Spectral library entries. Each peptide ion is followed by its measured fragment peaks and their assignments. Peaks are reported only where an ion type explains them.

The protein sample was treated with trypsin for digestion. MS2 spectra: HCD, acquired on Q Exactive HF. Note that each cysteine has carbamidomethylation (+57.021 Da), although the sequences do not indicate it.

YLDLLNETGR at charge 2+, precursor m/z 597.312
136.0757 (1000) = imm. Y, 175.1190 (107) = y1, 199.1805 (68) = int. LL-CO, 201.1235 (54) = int. LD-CO, 227.1763 (34) = int. LL
228.1346 (34) = int. LN, 229.1174 (32) = int. LD, 232.1427 (28) = y2, 249.1598 (274) = a2, 277.1551 (72) = b2
333.1893 (54) = y3, 342.2052 (27) = int. LDL, 392.1822 (117) = b3, 462.2315 (31) = y4, 576.2744 (147) = y5
689.3576 (165) = y6, 802.4435 (111) = y7, 917.4700 (335) = y8, 1030.5597 (49) = y9
How sure: very high, 99%

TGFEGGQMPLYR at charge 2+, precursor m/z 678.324
120.0807 (1000) = imm. F, 131.0814 (44) = a2, 136.0760 (39) = imm. Y, 159.0763 (86) = b2, 175.1186 (100) = y1
177.1023 (62) = int. GF-CO, 186.0882 (16) = int. GQ, 205.0978 (33) = int. GF, 243.1095 (27) = int. GGQ, 249.1237 (57) = int. FE-CO
277.1183 (62) = int. FE, 288.1343 (15) = b3-H2O, 306.1453 (51) = b3, 321.1557 (15) = y2-NH3, 334.1400 (21) = int. GFE
338.1836 (21) = y2, 372.1519 (10) = int. EGGQ, 435.1895 (13) = b4, 451.2644 (11) = y3, 531.2993 (27) = y4-NH3
548.3192 (157) = y4, 807.4205 (23) = y6, 864.4454 (54) = y7, 904.4311 (15) = y8-NH3, 921.4608 (224) = y8
1032.4937 (22) = y9-H2O, 1050.5027 (107) = y9
How sure: very high, 99%

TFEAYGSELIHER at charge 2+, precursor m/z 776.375
120.0808 (192) = imm. F, 136.0757 (228) = imm. Y, 175.1190 (211) = y1, 221.1285 (1000) = a2, 249.1237 (517) = b2
348.1555 (77) = int. FEA, 378.1664 (274) = b3, 441.2214 (187) = y3, 449.2041 (114) = b4, 554.3059 (102) = y4
667.3898 (127) = y5, 796.4340 (89) = y6, 883.4620 (159) = y7, 940.4851 (711) = y8, 1103.5494 (499) = y9
1174.5892 (377) = y10, 1303.6277 (247) = y11
How sure: very high, 99%

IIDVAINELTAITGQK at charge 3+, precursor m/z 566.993
129.1022 (370) = y1-H2O, 130.0865 (135) = y1-NH3, 145.0973 (194) = int. TA-CO, 147.1126 (297) = y1, 155.0814 (82) = int. TA-H2O
171.1129 (87) = int. VA, 173.0917 (141) = int. TA, 187.1073 (295) = int. DV-CO, 197.1291 (143) = int. LT-H2O, 199.1802 (1000) = a2
215.1036 (237) = int. DV, 215.1389 (135) = int. LT, 226.0818 (77) = int. NE-H2O, 227.1755 (327) = b2, 228.1350 (93) = int. IN
244.0928 (173) = int. NE, 258.1472 (108) = y2-NH3, 275.1705 (59) = y2, 286.1405 (329) = int. DVA, 287.1374 (87) = int. TGQ
332.1937 (220) = y3, 342.2037 (262) = b3, 399.2242 (224) = int. IDVA, 433.2405 (549) = y4, 512.3089 (241) = b5
546.3248 (217) = y5, 617.3610 (239) = y6, 718.4101 (586) = y7
How sure: very high, 99%

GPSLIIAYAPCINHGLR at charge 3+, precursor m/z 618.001
127.0865 (333) = a2, 136.0755 (1000) = imm. Y, 155.0814 (240) = b2, 157.0968 (51) = int. PS-CO, 157.1334 (153) = int. IA-CO
167.0811 (48) = int. PS-H2O, 173.1286 (65) = int. SL-CO, 175.1188 (111) = y1, 185.0929 (80) = int. PS, 185.1283 (188) = int. IA
199.1805 (349) = int. LI-CO, 201.1230 (107) = int. SL, 207.1128 (230) = int. AY-CO, 224.1029 (262) = b3-H2O, 227.1753 (337) = int. LI
235.1079 (237) = int. AY, 242.1139 (300) = b3, 258.0903 (83) = int. PC, 298.2131 (105) = int. IIA, 306.1440 (67) = int. AYA
314.2079 (47) = int. SLI, 327.2025 (161) = a4, 337.1873 (181) = b4-H2O, 345.2237 (61) = y3, 348.1923 (146) = int. IAY
355.1992 (113) = b4, 419.2280 (51) = int. IAYA, 440.2888 (86) = a5, 450.2718 (66) = b5-H2O, 468.2831 (45) = b5
482.2841 (79) = y4, 596.3271 (86) = y5, 709.4113 (70) = y6, 869.4443 (79) = y7, 966.4924 (539) = y8
1037.5365 (105) = y9, 1200.6060 (77) = y10, 1271.6371 (69) = y11
How sure: very high, 99%

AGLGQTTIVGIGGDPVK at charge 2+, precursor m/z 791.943
129.0664 (160) = b2, 129.1017 (296) = y1-H2O, 130.0861 (183) = y1-NH3, 143.1182 (177) = int. GL-CO, 147.1129 (494) = y1
169.1340 (169) = int. PV-CO, 171.1133 (211) = int. GL, 185.0922 (110) = int. DP-CO, 186.0876 (315) = int. GQ, 197.1288 (243) = int. PV
213.0885 (63) = int. DP, 228.1336 (108) = int. GLG, 242.1493 (286) = b3, 269.1241 (67) = int. GQT-H2O, 271.1750 (102) = a4
287.1351 (124) = int. GQT, 299.1714 (446) = b4, 343.2347 (1000) = y3, 356.1933 (118) = int. GLGQ, 410.2029 (175) = b5-NH3
427.2281 (126) = b5, 458.2620 (94) = y4, 510.2657 (79) = b6-H2O, 515.2815 (130) = y5, 572.3045 (543) = y6
611.3208 (133) = b7-H2O, 685.3875 (121) = y7, 724.3942 (94) = b8-H2O, 742.4087 (912) = b8, 841.4810 (838) = b9
954.5620 (362) = y10, 1055.6091 (401) = y11, 1156.6545 (472) = y12, 1284.7133 (89) = y13
How sure: very high, 99%